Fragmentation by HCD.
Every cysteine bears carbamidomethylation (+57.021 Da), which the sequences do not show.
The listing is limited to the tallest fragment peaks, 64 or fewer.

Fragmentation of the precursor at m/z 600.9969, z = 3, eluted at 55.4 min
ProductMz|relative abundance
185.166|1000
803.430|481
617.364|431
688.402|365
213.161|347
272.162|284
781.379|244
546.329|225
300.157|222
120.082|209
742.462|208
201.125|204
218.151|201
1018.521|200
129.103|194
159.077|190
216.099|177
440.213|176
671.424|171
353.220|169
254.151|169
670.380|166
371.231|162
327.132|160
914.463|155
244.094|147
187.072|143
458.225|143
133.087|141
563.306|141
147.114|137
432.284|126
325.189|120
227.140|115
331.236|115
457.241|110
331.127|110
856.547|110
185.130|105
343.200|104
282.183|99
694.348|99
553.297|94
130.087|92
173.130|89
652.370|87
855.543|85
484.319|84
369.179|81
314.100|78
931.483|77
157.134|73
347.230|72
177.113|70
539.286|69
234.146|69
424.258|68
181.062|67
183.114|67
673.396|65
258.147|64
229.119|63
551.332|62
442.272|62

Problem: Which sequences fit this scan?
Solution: VISALADLSQDAANTLAK (confidence 0.99)

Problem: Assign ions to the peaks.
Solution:
m/z 185.166: a2
m/z 803.430: y8
m/z 617.364: y6
m/z 688.402: y7
m/z 213.161: b2
m/z 272.162: internal-ISA
m/z 546.329: y5
m/z 300.157: internal-LAD
m/z 201.125: y2-NH3
m/z 218.151: y2
m/z 1018.521: y10
m/z 129.103: y1-H2O
m/z 159.077: internal-SA
m/z 216.099: internal-SQ
m/z 353.220: b4-H2O
m/z 254.151: internal-ISA-H2O
m/z 670.380: b7
m/z 371.231: b4
m/z 914.463: y9-NH3
m/z 244.094: internal-QD
m/z 187.072: internal-AD
m/z 147.114: y1
m/z 432.284: y4
m/z 331.236: y3
m/z 457.241: y9-H2O²⁺
m/z 331.127: internal-SQD
m/z 185.130: internal-AL
m/z 343.200: internal-SALA
m/z 282.183: b3-H2O
m/z 130.087: y1-NH3
m/z 652.370: b7-H2O
m/z 484.319: b5
m/z 931.483: y9
m/z 157.134: internal-AL-CO
m/z 229.119: internal-DL
Probable co-eluting peptide: KSGLLSSFSLSMTDLSK, 3+, precursor 600.99. Ions: y2 234.146, y3 347.230, y5 563.306, b7 673.396, y6 694.348, y7 781.379